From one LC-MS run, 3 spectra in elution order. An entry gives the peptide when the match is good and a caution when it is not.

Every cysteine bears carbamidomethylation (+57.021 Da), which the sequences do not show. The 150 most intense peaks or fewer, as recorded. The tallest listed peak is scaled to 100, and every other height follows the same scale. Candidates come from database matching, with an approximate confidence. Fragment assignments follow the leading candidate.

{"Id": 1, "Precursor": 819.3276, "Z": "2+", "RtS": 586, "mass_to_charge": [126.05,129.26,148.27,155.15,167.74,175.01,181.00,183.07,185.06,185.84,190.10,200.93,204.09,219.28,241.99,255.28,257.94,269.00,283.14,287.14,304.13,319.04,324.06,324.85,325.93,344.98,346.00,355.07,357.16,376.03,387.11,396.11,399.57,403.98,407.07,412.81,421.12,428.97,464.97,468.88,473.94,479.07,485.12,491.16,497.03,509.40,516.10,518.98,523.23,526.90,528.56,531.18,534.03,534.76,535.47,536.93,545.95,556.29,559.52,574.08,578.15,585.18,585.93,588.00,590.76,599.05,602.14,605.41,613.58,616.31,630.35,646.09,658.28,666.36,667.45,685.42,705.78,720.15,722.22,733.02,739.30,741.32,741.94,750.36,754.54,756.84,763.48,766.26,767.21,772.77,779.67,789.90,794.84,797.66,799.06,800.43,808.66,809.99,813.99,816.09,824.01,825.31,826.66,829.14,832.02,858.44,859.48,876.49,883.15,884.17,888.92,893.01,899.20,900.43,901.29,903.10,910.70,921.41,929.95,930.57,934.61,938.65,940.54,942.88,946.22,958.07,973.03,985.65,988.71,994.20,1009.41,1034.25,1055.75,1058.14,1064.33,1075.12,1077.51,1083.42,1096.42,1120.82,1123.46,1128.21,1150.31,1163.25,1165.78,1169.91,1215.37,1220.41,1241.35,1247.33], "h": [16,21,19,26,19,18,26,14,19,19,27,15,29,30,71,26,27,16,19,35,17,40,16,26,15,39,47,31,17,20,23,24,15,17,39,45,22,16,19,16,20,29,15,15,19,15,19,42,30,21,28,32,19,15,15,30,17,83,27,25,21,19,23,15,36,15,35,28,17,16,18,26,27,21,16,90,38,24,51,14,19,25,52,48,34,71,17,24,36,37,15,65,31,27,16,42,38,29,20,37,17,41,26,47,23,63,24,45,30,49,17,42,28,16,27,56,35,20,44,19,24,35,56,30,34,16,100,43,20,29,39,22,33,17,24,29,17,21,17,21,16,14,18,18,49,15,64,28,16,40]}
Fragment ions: no assignments
ID: no reliable match

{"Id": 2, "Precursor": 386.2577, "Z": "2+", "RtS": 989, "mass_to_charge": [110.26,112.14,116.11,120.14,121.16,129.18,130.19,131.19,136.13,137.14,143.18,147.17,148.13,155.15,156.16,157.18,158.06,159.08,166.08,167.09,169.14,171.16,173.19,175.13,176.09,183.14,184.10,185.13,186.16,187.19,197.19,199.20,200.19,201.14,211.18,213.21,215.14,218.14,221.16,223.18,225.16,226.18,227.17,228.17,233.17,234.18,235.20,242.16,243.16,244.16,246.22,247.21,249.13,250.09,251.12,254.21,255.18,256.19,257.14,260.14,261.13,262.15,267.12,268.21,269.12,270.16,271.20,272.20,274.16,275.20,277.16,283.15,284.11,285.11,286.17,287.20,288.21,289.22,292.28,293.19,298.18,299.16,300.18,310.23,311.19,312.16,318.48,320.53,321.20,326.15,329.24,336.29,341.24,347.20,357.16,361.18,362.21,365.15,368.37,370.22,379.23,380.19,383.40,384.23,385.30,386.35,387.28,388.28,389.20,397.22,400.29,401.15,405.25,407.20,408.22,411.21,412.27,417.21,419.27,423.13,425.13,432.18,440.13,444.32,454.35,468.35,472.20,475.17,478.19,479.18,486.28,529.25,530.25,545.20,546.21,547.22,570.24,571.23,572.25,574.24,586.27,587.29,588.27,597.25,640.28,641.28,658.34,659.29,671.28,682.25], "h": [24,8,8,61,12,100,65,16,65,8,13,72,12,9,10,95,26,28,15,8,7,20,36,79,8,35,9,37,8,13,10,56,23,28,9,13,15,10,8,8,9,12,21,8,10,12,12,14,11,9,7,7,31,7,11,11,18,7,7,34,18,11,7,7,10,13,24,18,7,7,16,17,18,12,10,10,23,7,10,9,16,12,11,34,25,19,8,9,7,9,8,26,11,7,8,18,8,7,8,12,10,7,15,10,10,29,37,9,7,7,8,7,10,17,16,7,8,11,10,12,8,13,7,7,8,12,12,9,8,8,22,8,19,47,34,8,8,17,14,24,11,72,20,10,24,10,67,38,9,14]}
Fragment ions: 157.18 a2 | 175.13 y1 | 185.13 b2 | 270.16 y2-H2O | 286.17 b3 | 288.21 y2 | 486.28 y4 | 587.29 y5 | 588.27 y5 M+1 | 658.34 y6 | 659.29 y6 M+1
ID: IATVVIR
P(correct): 60%

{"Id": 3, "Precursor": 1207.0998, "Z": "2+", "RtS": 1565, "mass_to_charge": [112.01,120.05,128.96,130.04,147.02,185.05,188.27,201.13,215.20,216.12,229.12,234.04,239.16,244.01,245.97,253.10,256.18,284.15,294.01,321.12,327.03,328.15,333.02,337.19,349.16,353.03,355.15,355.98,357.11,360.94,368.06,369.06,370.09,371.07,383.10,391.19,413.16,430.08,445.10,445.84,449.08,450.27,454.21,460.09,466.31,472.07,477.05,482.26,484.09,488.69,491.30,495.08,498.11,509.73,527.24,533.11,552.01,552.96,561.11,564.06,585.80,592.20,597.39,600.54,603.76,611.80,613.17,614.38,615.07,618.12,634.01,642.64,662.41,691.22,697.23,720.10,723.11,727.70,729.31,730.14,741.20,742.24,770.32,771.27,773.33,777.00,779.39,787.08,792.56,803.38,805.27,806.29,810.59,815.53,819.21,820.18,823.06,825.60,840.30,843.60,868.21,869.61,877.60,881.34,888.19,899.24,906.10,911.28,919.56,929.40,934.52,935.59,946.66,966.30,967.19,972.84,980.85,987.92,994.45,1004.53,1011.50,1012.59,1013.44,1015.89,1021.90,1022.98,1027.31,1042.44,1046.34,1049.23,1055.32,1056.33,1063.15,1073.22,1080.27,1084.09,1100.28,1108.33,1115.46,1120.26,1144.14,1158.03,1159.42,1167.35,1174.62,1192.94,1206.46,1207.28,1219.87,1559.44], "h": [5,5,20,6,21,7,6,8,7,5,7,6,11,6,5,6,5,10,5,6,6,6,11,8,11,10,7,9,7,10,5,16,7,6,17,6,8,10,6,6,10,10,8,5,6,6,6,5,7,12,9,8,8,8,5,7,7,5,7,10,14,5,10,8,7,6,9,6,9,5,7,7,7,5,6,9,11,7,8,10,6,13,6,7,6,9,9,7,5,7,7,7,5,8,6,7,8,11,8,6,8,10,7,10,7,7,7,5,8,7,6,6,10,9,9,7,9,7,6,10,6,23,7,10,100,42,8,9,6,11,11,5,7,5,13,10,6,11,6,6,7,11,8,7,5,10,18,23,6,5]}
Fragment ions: no assignments
ID: none found

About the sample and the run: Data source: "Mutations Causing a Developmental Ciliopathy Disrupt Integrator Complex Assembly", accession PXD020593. Species listed for the study: Drosophila melanogaster and Homo sapiens. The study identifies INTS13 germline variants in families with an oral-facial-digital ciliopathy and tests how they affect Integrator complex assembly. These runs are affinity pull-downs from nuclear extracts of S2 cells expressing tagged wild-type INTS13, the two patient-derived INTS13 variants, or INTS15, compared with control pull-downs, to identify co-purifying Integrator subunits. Sample details: strain: S2. Digestion enzyme: trypsin. Measurements were performed with Orbitrap Fusion as the instrument. Low-resolution MS/MS; allow 0.5 m/z on fragment masses.